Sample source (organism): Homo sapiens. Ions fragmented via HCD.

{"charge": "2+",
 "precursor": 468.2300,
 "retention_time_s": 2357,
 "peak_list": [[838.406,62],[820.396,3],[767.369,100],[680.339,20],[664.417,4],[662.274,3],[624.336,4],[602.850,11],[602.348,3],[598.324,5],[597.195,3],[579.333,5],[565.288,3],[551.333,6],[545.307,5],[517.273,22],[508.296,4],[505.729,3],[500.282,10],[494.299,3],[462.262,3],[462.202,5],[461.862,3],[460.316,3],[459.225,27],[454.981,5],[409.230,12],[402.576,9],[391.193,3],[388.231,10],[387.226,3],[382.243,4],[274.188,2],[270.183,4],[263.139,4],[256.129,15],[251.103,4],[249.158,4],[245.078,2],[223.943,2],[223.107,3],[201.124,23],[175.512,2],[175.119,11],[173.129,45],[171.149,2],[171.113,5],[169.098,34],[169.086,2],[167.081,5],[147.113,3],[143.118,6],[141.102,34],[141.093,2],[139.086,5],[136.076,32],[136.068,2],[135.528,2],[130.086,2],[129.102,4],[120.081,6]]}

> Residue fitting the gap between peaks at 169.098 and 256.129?
Subtraction gives 87.031, which matches the residue mass of serine (S) (87.032).

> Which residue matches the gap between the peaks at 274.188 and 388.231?
Taking the difference yields 114.043, in agreement with asparagine (N), residue mass 114.043.

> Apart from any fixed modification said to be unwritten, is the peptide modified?
Modifications to report: none.

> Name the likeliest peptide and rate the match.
{"PASYENVR": "90%"}

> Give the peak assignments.
imm(Y) = 136.076; a2 = 141.102; b2 = 169.098; y1 = 175.119; int. SY-CO = 223.107; int. SY = 251.103; b3 = 256.129; y2 = 274.188; y3 = 388.231; p-H2O^2 = 459.225; y4 = 517.273; b6 = 662.274; y5 = 680.339; y6 = 767.369; y7-H2O = 820.396; y7 = 838.406

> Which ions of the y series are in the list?
y1, y2, y3, y4, y5, y6 and y7.

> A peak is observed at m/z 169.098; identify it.
You are looking at b2 at m/z 169.098, which corresponds to the first 2 residues (PA), charge 1+.

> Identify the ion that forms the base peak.
Identity of m/z 767.369: y6 - the last 6 residues (SYENVR), charge 1+.